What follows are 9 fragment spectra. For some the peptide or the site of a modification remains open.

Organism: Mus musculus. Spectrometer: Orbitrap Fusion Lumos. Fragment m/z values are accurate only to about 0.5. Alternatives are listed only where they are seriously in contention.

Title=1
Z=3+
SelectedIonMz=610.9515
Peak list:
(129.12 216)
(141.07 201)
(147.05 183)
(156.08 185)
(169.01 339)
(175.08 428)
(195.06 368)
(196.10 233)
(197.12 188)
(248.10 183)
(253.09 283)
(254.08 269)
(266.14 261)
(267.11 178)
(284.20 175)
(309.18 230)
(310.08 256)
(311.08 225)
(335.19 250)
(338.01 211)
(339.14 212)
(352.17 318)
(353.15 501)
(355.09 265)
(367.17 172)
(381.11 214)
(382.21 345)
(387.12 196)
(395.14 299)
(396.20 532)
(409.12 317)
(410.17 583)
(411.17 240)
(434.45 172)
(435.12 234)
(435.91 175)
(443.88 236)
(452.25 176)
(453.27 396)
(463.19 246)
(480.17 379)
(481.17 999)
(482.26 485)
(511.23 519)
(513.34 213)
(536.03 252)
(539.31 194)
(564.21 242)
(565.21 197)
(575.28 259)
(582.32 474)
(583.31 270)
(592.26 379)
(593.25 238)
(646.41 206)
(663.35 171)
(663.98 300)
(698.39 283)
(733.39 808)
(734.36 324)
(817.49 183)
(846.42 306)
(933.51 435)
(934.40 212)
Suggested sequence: VPAAS(ph)PSAHSISASTPDR
Probability correct: 0.85
Lower-ranked matches: VPAASPS(ph)AHSISASTPDR - 0.10
Too few site-determining ions to place the modification firmly.
Theoretical neutral mass: 1829.8309 Da
Precursor mass error: +1.0 ppm
Matched intensity: 23%
Cleavages seen: 9 of 17
Source protein: Serine/threonine-protein kinase MARK1 (Mark1, Q8VHJ5)
What each peak is (top candidate): {"175.08": "y1", "387.12": "y3", "575.28": "y5", "646.41": "y6", "733.39": "y7", "846.42": "y8", "933.51": "y9", "536.03": "y10 2+", "339.14": "b4", "592.26": "b7-H3PO4", "169.01": "a2", "734.36": "y7 iso1", "934.40": "y9 iso1"}

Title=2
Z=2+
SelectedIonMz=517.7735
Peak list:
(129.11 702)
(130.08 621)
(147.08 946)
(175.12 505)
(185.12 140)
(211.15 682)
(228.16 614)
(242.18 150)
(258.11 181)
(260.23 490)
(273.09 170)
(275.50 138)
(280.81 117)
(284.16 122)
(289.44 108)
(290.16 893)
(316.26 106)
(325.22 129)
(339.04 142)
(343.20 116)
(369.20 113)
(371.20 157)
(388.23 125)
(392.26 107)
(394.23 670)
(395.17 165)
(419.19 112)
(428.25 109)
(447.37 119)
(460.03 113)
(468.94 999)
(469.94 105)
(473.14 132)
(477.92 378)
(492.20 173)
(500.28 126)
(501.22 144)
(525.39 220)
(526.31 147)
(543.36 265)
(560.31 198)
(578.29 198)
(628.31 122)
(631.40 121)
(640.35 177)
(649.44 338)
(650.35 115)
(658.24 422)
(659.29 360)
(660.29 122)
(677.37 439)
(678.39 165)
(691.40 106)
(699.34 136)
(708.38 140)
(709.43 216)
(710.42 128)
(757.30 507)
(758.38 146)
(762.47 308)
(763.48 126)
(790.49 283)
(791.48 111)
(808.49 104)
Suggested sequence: ARPS(ph)PSVIK
Probability correct: 0.99
Lower-ranked matches: none
Theoretical neutral mass: 1033.5321 Da
Precursor mass error: +0.3 ppm
Matched intensity: 51%
Cleavages seen: 5 of 8
Source protein: Heterochromatin protein 1-binding protein 3 (Hp1bp3, Q3TEA8)
What each peak is: {"147.08": "y1", "260.23": "y2", "543.36": "y5", "228.16": "b2", "325.22": "b3", "492.20": "b4", "129.11": "y1-H2O", "242.18": "y2-H2O", "525.39": "y5-H2O", "709.43": "y7-H3PO4", "211.15": "b2-NH3", "394.23": "b4-H3PO4", "578.29": "b6-H3PO4", "658.24": "b6-H2O", "677.37": "b7-H3PO4", "757.30": "b7-H2O", "790.49": "b8-H3PO4", "468.94": "precursor-H3PO4 2+", "395.17": "b4-H3PO4 iso1", "678.39": "b7-H3PO4 iso1", "791.48": "b8-H3PO4 iso1"}

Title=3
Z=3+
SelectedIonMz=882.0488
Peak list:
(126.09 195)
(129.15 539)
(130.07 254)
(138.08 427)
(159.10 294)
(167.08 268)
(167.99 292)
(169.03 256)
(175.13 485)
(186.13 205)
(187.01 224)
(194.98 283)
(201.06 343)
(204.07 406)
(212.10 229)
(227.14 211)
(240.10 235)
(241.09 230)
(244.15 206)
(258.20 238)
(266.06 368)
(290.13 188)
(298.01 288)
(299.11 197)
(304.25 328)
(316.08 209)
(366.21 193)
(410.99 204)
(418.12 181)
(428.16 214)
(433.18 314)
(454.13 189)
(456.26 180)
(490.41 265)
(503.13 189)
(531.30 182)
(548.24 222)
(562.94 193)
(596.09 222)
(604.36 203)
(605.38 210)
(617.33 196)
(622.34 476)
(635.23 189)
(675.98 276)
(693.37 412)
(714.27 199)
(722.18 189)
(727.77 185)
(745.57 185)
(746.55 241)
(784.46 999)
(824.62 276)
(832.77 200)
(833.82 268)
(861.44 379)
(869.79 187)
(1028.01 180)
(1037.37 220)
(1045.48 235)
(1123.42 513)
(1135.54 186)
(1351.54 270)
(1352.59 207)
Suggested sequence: unknown

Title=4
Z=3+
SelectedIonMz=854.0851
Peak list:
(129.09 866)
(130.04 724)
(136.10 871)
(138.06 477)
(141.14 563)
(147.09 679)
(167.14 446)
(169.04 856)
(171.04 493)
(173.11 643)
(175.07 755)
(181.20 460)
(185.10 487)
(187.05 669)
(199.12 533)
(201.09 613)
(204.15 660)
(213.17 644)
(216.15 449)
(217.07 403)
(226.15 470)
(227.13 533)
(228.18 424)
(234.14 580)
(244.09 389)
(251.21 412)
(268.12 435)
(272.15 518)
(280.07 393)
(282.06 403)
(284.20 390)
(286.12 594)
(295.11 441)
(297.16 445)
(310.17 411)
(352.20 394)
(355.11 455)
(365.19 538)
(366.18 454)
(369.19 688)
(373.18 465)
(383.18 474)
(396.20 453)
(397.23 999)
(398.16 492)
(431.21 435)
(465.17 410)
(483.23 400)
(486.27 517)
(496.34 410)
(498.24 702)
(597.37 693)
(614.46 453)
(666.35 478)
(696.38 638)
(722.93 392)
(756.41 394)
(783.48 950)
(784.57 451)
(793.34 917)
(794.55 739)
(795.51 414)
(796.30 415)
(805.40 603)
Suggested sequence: no peptide assigned

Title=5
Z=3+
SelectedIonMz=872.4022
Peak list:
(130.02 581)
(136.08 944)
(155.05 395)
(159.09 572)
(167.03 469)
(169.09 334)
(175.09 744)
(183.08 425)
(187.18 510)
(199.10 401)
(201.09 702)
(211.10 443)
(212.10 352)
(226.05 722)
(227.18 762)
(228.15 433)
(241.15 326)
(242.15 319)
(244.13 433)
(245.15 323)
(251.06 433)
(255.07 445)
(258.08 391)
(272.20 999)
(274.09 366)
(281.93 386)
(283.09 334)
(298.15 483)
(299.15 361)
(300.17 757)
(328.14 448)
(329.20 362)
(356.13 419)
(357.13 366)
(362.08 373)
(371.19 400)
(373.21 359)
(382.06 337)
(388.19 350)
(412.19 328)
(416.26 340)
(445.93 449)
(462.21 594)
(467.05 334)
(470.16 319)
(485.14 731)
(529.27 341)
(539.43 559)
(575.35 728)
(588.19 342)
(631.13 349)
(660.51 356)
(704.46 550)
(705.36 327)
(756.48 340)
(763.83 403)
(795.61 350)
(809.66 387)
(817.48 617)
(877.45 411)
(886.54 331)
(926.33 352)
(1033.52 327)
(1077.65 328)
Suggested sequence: unknown

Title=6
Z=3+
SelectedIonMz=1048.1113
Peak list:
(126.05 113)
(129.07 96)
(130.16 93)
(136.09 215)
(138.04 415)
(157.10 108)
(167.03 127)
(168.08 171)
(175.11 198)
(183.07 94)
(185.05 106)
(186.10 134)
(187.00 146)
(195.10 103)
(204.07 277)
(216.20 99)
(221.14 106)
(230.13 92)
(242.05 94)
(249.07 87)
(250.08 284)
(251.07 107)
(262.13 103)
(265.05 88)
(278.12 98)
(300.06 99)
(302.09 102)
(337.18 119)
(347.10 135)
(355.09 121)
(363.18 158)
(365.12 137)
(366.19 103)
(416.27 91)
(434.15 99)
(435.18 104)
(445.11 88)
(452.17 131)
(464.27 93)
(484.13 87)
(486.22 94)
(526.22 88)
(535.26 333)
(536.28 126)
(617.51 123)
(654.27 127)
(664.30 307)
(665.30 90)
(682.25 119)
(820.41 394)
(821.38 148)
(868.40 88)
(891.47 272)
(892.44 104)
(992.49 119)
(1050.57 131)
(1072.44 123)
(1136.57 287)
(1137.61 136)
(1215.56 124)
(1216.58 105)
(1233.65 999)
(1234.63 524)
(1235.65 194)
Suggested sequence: none found

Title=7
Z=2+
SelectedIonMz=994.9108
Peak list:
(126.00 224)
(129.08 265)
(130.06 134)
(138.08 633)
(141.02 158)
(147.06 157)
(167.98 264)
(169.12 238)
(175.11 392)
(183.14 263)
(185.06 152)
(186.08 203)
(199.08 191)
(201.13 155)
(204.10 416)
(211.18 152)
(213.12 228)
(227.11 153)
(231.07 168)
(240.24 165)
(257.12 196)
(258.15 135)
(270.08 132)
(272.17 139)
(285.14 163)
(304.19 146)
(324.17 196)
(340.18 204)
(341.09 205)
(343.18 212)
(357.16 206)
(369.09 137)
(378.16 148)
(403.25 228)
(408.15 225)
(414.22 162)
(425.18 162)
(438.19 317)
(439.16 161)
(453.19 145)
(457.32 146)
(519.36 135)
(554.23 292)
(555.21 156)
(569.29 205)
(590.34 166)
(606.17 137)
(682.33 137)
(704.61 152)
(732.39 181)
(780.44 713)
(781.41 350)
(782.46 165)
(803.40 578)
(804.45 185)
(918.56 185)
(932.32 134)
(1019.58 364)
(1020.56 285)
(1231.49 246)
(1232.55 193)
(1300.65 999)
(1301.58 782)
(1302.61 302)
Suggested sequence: GSGTESAPS(ph)DTDASLEVER picked at isotope +1
Probability correct: 0.90
Lower-ranked matches: none
Theoretical neutral mass: 1986.8055 Da
Matched intensity: 34%
Cleavages seen: 10 of 18
Source protein: Tectonin beta-propeller repeat-containing protein 1 (Tecpr1, Q80VP0)
What each peak is: {"175.11": "y1", "304.19": "y2", "403.25": "y3", "732.39": "y6", "803.40": "y7", "918.56": "y8", "1019.58": "y9", "1301.58": "y11", "519.36": "b6", "590.34": "b7", "1300.65": "y12-H3PO4", "285.14": "b4-H2O", "414.22": "b5-H2O", "804.45": "y7 iso1", "1020.56": "y9 iso1", "1302.61": "y11 iso1"}

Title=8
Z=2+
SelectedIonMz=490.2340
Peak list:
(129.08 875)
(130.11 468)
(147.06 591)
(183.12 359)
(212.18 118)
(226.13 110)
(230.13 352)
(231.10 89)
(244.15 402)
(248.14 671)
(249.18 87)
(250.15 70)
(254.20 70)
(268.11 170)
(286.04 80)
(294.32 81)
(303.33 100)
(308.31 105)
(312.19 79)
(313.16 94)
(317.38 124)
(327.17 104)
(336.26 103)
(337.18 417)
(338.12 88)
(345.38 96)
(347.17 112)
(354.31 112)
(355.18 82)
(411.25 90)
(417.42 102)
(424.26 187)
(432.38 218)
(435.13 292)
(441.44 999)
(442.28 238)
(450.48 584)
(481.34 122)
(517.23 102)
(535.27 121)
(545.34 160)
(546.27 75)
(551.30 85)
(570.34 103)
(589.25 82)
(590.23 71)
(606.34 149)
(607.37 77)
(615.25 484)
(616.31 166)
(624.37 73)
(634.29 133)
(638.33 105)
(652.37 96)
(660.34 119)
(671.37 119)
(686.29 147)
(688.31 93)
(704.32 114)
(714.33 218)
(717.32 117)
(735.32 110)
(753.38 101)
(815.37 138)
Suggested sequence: QHVTLSS(ph)K
Probability correct: 0.60
Lower-ranked matches: QHVT(ph)LSSK - 0.20; QHVTLS(ph)SK - 0.15
Too few site-determining ions to place the modification firmly.
What each peak is (top candidate): {"147.06": "y1", "615.25": "y5", "308.31": "y5 2+", "714.33": "y6", "129.08": "y1-H2O", "517.23": "y5-H3PO4", "753.38": "y7-H3PO4", "248.14": "b2-H2O", "347.17": "b3-H2O", "735.32": "b7-H3PO4", "815.37": "b7-H2O", "337.18": "a3", "441.44": "precursor-H3PO4 2+", "481.34": "precursor-H2O 2+"}

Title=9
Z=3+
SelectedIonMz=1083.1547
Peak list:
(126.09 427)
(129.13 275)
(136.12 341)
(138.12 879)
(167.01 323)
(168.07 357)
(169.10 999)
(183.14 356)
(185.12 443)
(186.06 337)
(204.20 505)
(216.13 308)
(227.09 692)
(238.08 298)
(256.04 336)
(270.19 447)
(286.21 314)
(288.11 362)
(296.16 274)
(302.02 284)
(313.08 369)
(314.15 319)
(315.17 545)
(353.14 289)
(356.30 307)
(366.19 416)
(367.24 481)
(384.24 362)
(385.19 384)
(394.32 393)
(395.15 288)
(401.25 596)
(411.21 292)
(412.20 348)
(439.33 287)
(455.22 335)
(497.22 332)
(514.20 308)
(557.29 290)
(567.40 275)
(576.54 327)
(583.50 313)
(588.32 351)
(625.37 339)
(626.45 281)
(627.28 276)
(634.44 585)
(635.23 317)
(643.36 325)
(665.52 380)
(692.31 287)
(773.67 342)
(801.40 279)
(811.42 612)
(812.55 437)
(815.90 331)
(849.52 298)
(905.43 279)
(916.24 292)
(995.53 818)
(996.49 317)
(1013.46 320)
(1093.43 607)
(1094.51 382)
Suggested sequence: unknown